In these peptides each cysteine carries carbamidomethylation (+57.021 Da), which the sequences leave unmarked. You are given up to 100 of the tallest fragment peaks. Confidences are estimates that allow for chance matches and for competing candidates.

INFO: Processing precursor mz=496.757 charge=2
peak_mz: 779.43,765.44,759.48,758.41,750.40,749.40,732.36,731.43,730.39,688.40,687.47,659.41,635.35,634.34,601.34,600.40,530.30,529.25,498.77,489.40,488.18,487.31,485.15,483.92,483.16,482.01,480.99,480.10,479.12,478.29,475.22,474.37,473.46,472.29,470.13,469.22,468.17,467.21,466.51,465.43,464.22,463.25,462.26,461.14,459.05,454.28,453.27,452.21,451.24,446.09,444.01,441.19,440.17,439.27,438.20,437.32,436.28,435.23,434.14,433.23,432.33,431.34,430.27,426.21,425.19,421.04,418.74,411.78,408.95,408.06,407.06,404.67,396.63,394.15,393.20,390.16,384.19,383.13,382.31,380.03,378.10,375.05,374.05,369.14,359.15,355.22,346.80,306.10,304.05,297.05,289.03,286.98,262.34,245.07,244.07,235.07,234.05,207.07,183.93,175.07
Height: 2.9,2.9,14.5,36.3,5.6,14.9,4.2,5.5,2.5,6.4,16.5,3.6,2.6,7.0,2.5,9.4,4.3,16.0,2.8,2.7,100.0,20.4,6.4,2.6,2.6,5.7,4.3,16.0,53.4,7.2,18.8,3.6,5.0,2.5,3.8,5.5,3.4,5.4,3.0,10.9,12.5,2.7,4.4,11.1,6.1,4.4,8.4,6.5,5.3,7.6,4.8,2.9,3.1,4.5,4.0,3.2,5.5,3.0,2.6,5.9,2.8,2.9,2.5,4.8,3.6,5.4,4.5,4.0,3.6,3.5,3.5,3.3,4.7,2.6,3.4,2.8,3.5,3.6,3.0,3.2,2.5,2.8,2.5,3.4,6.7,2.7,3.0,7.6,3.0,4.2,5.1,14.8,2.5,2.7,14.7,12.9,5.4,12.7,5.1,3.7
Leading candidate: AYASAGLDPK
Probability correct: 0.99
Mods: none; Calculated monoisotopic mass: 991.4975 Da; Matched intensity: 43%; Cleavages seen: 8 of 9; Residues whose order the peaks leave open: P9-K10
What each peak is: {"a2": 207.07, "b2": 235.07, "y2": 244.07, "b3": 306.10, "y3": 359.15, "b4": 393.20, "y9^2": 461.14, "b5": 464.22, "y4": 472.29, "precursor-18^2": 488.18, "y5": 529.25, "y5 M+1": 530.30, "y6": 600.40, "y6 M+1": 601.34, "b7": 634.34, "b7 M+1": 635.35, "y7": 687.47, "y7 M+1": 688.40, "b8": 749.40, "b8 M+1": 750.40, "y8": 758.41, "y8 M+1": 759.48}

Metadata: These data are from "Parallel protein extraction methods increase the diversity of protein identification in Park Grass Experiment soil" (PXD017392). Soil proteins extracted by heat/thaw/phenol/chloroform or surfactant methods, trypsin digestion, label-free LC-MS/MS on an LTQ Orbitrap. Recorded for this sample: organism: uncultivated soil bacteria; material: soil (bacterial protein); setting: grassland soil, untreated control area, 5-10 cm depth. The digesting enzyme was trypsin. Instrument used: LTQ Orbitrap. MS2 resolution: low (0.5 m/z tolerance).